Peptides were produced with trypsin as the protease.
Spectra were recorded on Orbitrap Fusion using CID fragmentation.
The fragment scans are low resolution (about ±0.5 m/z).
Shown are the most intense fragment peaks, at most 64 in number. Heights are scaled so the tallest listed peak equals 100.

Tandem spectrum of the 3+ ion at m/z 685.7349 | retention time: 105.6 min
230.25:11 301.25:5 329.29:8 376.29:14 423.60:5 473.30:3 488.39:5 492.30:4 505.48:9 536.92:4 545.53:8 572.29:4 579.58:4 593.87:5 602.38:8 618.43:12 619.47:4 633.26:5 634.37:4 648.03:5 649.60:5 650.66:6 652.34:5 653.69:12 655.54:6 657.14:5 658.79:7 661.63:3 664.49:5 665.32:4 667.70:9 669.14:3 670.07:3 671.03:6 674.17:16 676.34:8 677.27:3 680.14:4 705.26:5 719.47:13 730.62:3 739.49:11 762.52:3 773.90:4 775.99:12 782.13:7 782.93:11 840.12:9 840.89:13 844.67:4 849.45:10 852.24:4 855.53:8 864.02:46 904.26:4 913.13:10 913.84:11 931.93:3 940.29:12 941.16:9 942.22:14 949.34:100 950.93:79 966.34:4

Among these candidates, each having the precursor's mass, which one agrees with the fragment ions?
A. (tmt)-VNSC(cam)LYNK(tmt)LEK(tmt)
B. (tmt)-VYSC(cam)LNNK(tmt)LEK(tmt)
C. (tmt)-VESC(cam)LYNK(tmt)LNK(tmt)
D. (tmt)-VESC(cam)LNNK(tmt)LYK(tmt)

B, which is (tmt)-VYSC(cam)LNNK(tmt)LEK(tmt). Totals of matched b and y ions: 11 for A, 18 for B, 8 for C and 10 for D.

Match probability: 0.99
Fragment annotation: a1 = 301.25, b1 = 329.29, y1 = 376.29, b2 = 492.30, y2 = 505.48, y5^2+ = 545.53, y6^2+ = 602.38, y3 = 618.43, y3 iso1 = 619.47, b8^2+ = 719.47, b9^2+ = 775.99, y9^2+ = 782.93, b10^2+ = 840.89, y10^2+ = 864.02